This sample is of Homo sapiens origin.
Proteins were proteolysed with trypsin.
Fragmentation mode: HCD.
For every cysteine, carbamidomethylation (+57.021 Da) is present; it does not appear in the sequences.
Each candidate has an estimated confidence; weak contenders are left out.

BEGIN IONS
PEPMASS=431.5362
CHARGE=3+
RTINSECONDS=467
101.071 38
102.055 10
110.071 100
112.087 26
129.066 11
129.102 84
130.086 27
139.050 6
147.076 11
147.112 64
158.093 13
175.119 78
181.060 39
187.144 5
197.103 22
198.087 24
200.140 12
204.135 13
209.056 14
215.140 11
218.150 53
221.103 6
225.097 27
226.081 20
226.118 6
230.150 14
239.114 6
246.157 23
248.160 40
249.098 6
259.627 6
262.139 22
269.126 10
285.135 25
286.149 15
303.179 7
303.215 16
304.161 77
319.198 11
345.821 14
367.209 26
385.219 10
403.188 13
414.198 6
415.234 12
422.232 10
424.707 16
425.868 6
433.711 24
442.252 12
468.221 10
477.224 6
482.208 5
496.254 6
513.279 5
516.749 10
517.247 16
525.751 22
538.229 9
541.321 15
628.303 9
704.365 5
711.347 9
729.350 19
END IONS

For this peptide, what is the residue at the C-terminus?
Lysine [K].

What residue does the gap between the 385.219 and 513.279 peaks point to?
Gap 128.060: glutamine (Q), residue mass 128.059.

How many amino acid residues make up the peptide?
11 amino acid residues.

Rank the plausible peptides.
QNPSHTDQHTK
Confidence: secure, 99%

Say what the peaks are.
* 101.071 = a1+
* 110.071 = Imm-H
* 129.102 = y1-H2O+
* 130.086 = y1-NH3+
* 147.112 = y1+
* 221.103 = int(HT-H2O)
* 225.097 = b2-H2O+
* 226.081 = b2-NH3+
* 230.150 = y2-H2O+
* 239.114 = int(HT)
* 248.160 = y2+
* 367.209 = y3-H2O+
* 385.219 = y3+
* 424.707 = y7-H2O++
* 433.711 = y7++
* 468.221 = y8-H2O++
* 477.224 = y8++
* 496.254 = y4-NH3+
* 513.279 = y4+
* 516.749 = y9-H2O++
* 525.751 = y9++
* 538.229 = int(PSHTD)
* 628.303 = y5+
* 711.347 = y6-H2O+
* 729.350 = y6+